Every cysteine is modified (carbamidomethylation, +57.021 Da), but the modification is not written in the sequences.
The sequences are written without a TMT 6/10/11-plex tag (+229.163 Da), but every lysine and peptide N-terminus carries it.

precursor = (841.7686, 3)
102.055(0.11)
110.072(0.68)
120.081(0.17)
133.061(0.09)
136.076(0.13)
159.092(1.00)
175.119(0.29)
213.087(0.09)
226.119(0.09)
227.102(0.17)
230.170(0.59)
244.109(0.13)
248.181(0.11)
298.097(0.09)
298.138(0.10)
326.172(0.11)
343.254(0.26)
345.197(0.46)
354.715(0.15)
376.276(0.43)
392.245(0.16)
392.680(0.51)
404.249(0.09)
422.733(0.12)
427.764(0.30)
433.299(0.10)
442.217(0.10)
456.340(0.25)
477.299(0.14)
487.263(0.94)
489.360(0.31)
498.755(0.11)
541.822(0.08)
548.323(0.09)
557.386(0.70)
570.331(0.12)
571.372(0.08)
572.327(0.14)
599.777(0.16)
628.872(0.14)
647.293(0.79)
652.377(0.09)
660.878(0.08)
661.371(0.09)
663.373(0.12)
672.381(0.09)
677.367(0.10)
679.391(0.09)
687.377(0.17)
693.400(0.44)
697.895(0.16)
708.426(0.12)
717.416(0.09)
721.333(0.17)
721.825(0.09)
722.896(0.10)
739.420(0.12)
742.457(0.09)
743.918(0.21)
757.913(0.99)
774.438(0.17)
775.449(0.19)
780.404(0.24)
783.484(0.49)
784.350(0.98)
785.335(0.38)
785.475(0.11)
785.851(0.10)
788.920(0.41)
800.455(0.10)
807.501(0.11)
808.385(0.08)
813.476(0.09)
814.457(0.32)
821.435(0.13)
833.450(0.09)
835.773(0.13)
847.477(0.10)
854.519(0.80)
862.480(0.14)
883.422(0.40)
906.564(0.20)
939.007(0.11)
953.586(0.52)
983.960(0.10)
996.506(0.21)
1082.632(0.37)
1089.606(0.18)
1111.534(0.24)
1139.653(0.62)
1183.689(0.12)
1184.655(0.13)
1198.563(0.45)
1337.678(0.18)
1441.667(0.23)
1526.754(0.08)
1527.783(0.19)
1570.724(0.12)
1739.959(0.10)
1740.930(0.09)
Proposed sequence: LLTPEAVEGWSDLVHCPSQR
Match confidence: secure
Molecular formula: C108[13C]4H176N29[15N]O34S | Calculated monoisotopic mass: 2522.2790 Da | Intensity explained: 55% | Organism: Rattus norvegicus | Precursor neutral mass: 2522.284 Da
Annotated peaks: immonium E at 102.06, immonium H at 110.07, immonium W at 159.09, y1 at 175.12, int. PE at 227.10, intact tag at 230.17, int. GW at 244.11, int. HC at 298.10, int. PEA at 298.14, b1 at 343.25, y6(2+) at 392.68, y7(2+) at 442.22, b2 at 456.34, y4 at 487.26, y8(2+) at 498.76, b3 at 557.39, y5 at 647.29, y12(2+) at 721.33, b5 at 783.48, y6 at 784.35, y13(2+) at 785.85, parent-H2O(3+) at 835.77, b6 at 854.52, y7 at 883.42, b15(2+) at 939.01, b7 at 953.59, y17(2+) at 983.96, y8 at 996.51, b8 at 1082.63, y9 at 1111.53, b9 at 1139.65, y10 at 1198.56, y12 at 1441.67, b12 at 1527.78, y13 at 1570.72, b14 at 1739.96

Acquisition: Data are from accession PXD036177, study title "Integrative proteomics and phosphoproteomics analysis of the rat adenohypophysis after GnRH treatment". Organism of origin: Rattus norvegicus. Sample conditions: material: adenohypophysis; multiplexed conditions: negative control and GnRH (gonadorelin) treated. Digested with trypsin. The peptide ions were fragmented by HCD; the mass spectrometer was Q Exactive HF.